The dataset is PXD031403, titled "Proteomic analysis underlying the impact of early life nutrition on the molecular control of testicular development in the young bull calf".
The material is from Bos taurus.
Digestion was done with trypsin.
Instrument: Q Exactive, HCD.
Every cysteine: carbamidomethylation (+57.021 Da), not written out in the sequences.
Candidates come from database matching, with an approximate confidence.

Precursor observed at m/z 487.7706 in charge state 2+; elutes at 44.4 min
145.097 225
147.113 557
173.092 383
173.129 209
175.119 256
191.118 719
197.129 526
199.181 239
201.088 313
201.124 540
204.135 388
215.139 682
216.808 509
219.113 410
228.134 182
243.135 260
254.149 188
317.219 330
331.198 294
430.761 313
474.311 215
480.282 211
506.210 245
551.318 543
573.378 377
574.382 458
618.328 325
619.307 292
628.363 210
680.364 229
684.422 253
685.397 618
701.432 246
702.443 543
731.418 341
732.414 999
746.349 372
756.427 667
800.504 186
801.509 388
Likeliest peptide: AFAGPLSPSK (prob. 99%)
PTMs: none; Chemical formula: C45H71N11O13; Theoretical neutral mass: 973.5233 Da; Error: +3.5 ppm; Cleavages seen: 4 of 9; Stretches of unproven order: A1-F2, A3-G4, P5-S7, P8-S9
Annotation: 191.118 is a2, 756.427 is y8, 147.113 is y1, 219.113 is b2, 331.198 is y3, 628.363 is y6